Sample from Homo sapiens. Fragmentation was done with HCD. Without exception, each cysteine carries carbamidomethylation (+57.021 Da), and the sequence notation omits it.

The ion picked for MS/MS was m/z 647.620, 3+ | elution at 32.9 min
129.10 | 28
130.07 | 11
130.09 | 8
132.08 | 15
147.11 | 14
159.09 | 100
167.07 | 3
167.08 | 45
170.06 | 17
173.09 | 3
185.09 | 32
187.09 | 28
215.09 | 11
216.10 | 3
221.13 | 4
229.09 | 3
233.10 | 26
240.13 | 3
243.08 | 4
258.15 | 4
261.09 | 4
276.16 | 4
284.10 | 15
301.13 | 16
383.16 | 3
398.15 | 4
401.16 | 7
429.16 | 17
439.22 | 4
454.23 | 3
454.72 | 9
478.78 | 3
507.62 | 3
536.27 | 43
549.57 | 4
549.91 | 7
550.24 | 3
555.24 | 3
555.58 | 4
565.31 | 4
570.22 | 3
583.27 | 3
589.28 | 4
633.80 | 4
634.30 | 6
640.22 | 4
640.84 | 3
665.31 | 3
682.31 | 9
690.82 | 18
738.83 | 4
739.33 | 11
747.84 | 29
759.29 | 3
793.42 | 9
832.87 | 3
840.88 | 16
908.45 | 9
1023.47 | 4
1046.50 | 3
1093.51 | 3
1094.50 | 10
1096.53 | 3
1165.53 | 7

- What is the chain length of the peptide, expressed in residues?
  It contains 16 residues.

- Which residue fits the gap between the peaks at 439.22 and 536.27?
  The separation is 97.05, consistent with proline (P) at residue mass 97.05.

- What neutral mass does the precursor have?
  Result 1939.838 Da; calc: (m/z − 1.00728) × 3.

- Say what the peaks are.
  147.11 -> y1, 276.16 -> y2, 439.22 -> y3, 536.27 -> y4, 793.42 -> y6, 454.72 -> y7++, 1023.47 -> y8, 1094.50 -> y9, 1165.53 -> y10, 583.27 -> y10++, 633.80 -> y11++, 690.82 -> y12++, 747.84 -> y13++, 840.88 -> y14++, 261.09 -> b2, 129.10 -> y1-H2O, 130.09 -> y1-NH3, 258.15 -> y2-H2O, 682.31 -> y12-NH3++, 738.83 -> y13-H2O++, 739.33 -> y13-NH3++, 243.08 -> b2-H2O, 429.16 -> b3-H2O, 233.10 -> a2, 173.09 -> int(TA), 216.10 -> int(NT), 229.09 -> int(NN), 301.13 -> int(WN), 159.09 -> W immonium

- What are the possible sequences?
  EMWNNTAADDKQ(+0.98)PYEK
Assignment confidence: 90%